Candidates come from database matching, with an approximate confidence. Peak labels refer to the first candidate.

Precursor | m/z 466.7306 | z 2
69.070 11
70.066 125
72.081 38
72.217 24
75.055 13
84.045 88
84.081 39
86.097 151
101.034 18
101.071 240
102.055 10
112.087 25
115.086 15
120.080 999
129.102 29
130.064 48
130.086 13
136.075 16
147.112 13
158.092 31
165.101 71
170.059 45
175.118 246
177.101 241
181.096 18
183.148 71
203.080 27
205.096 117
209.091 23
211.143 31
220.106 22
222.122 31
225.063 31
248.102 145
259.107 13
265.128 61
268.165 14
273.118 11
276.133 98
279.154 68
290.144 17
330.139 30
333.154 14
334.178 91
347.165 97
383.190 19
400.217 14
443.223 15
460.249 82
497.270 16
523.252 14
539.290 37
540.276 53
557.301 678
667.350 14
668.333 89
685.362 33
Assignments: 70.066: immonium P, 84.045: immonium Q-NH3, 86.097: immonium L/I, 101.034: b1+, 101.071: immonium Q, 112.087: immonium R-NH3, 120.080: immonium F, 158.092: y1-NH3+, 175.118: y1+, 183.148: int PL-CO, 211.143: int PL, 220.106: a2+, 248.102: b2+, 268.165: int PLG, 273.118: y2-NH3+, 276.133: int FQ, 279.154: y5++, 290.144: y2+, 330.139: y3-NH3+, 334.178: y6-H2O++, 347.165: y3+, 383.190: int PLGD, 443.223: y4-NH3+, 460.249: y4+, 539.290: y5-H2O+, 540.276: y5-NH3+, 557.301: y5+, 667.350: y6-H2O+, 668.333: y6-NH3+, 685.362: y6+
Shortlist:
1. [Carbamyl]-GFQPLGDR: 85%
2. something unlisted: 15%
Modified residues: carbamylation on the N-terminus
Elemental formula: C40H61N13O13
Monoisotopic mass: 931.4512 Da
Bond coverage: 7 of 7
Taxon: Nitrospira moscoviensis
Neutral mass: 931.447 Da
Stretches of unproven order: none

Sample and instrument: Sampled organism(s): Nitrospira moscoviensis. Sample conditions: run type: fraction series; strain: M-1; genome: NZ_CP011801.1; material: cells; medium: NOB mineral salts medium with nitrite; setting: membrane bioreactor, steady state; extract: soluble protein fraction, high pH reversed-phase fractionated; fraction: high pH fraction 3. Protease: trypsin. Data were collected on Q Exactive.